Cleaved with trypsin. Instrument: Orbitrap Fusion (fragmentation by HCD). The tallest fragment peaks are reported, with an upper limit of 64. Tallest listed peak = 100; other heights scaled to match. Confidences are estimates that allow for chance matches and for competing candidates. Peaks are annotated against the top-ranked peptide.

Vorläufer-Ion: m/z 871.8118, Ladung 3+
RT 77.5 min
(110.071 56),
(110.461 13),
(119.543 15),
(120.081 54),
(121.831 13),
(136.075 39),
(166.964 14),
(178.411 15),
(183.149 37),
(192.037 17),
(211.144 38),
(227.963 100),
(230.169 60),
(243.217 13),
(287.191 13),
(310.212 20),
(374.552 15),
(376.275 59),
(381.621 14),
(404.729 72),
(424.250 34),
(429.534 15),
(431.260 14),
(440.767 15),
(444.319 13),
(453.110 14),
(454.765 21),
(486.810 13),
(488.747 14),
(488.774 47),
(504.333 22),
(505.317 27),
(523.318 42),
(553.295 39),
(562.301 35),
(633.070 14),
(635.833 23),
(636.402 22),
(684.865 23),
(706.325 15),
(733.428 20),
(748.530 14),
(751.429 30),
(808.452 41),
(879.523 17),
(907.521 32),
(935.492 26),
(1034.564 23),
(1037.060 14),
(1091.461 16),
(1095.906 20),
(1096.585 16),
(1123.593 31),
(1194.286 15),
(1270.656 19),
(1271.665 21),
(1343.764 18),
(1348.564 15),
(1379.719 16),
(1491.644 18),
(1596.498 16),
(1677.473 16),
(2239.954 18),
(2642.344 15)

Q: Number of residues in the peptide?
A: 20 amino acid residues.

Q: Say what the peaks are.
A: 110.071 is imm(H) | 120.081 is imm(F) | 183.149 is int PL-CO | 211.144 is int PL | 230.169 is intact tag | 287.191 is b1+ | 310.212 is int PLV | 376.275 is y1+ | 404.729 is b6++ | 424.250 is b2+ | 488.774 is b8-H2O++ | 505.317 is y2+ | 523.318 is b3+ | 553.295 is b9-H2O++ | 562.301 is b9++ | 635.833 is b10++ | 636.402 is b4+ | 733.428 is y4+ | 751.429 is b5+ | 808.452 is b6+ | 879.523 is a7+ | 907.521 is b7+ | 935.492 is y6+ | 1034.564 is y7+ | 1123.593 is b9+ | 1270.656 is b10+ | 1271.665 is b10+ 13C | 1343.764 is y10+

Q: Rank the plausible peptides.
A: [+229.1629]-GHVIDGVSEFPLVVSDEVQ[+0.9840]K[+229.1629] - strong, 95%

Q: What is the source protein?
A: Large ribosomal subunit protein uL4 (RpL4, P09180), residues 144 to 163 (not unique: other genes encoding it, 1).

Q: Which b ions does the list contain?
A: b1, b2, b3, b4, b5, b6, b7, b9 and b10.